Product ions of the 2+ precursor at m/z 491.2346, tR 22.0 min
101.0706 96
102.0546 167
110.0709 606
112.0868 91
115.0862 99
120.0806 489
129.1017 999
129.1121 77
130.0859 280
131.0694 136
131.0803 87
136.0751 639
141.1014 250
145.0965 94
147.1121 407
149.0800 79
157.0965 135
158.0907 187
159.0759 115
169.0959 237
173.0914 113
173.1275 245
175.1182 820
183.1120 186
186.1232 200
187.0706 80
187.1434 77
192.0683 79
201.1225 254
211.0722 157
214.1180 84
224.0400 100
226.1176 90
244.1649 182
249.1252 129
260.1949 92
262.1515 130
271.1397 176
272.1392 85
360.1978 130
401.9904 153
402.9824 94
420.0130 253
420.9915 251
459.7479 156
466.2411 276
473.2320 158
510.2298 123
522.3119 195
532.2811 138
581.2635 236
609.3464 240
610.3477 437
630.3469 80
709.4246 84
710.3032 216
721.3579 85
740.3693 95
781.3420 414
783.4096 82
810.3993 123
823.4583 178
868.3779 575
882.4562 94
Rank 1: LSAEDYQR (0.99)
Molecular formula: C41H64N12O16
Mass error: -1.7 ppm
Explained intensity: 35%
Precursor neutral mass: 980.455 Da
Order not fixed by the main ion series: Y6-Q7
Annotation:
immonium Q	101.0706
immonium E	102.0546
immonium R-17	112.0868
immonium R	129.1121
immonium Y	136.0751
y1-17	158.0907
a2	173.1275
y1	175.1182
b2-18	183.1120
b2	201.1225
a3	244.1649
y3	466.2411
y4	581.2635
y5	710.3032
y6	781.3420
y7	868.3779

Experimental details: Proteins were cut into peptides with trypsin. Mass spectrometer: Q Exactive HF.